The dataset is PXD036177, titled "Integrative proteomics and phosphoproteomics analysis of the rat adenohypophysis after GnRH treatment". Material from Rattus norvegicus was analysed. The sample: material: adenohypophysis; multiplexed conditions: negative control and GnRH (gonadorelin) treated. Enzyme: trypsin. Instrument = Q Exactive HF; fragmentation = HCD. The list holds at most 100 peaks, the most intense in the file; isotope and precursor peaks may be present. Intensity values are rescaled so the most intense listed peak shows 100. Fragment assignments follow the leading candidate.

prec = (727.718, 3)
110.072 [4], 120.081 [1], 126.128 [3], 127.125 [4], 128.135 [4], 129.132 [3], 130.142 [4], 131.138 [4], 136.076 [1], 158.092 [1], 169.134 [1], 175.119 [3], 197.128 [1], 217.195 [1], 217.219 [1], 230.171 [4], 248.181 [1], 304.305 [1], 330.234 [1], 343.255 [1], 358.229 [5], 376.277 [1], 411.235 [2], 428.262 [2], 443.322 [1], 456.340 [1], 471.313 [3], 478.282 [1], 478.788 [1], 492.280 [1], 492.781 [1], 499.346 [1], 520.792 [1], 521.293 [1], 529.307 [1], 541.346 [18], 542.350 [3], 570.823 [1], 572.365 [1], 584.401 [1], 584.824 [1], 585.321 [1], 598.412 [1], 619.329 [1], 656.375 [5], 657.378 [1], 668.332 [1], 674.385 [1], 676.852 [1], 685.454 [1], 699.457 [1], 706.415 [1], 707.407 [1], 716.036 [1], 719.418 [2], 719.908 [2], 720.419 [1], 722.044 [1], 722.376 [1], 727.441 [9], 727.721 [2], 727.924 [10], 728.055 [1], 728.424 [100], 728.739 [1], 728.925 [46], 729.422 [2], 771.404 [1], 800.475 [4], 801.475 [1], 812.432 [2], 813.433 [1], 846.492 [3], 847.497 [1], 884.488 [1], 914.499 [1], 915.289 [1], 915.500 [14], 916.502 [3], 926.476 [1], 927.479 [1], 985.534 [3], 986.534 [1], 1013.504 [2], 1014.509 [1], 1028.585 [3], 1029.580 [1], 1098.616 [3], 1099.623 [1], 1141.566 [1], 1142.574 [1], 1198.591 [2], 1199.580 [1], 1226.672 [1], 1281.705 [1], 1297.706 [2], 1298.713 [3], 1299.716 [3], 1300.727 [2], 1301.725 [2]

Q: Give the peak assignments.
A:
175.119 → y1
812.432 → y6
926.476 → y7
1013.504 → y8
1141.566 → y9
1198.591 → y10
668.332 → y11²⁺
343.255 → b1
456.340 → b2
584.401 → b3
846.492 → b5
492.280 → b6²⁺
520.792 → b7²⁺
584.824 → b8²⁺
158.092 → y1-NH3
619.329 → b9-H2O²⁺
676.852 → b10-NH3²⁺
722.044 → p-NH3³⁺
727.721 → p³⁺
110.072 → immonium H
120.081 → immonium F
136.076 → immonium Y
230.171 → tag ion
126.128 → tag reporter
127.125 → tag reporter
128.135 → tag reporter
129.132 → tag reporter
130.142 → tag reporter
131.138 → tag reporter
492.781 → b6²⁺ M+1
521.293 → b7²⁺ M+1
585.321 → b8²⁺ M+1
722.376 → p-NH3³⁺ M+1
728.055 → p³⁺ M+1
813.433 → y6 M+1
847.497 → b5 M+1
927.479 → y7 M+1
1014.509 → y8 M+1
1142.574 → y9 M+1

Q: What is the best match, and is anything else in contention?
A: [+229.1629]-LLQFDHGQSNPTYYIR
ID confidence: almost certain, 99%
Other candidates: none found

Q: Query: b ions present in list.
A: b1, b2, b3, b5, b6, b7 and b8.

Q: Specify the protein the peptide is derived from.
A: Acyl-CoA dehydrogenase family, member 10 (Acad10, A0ABZ3NNP8), residues 288 to 303; number of other genes with the same peptide: 1.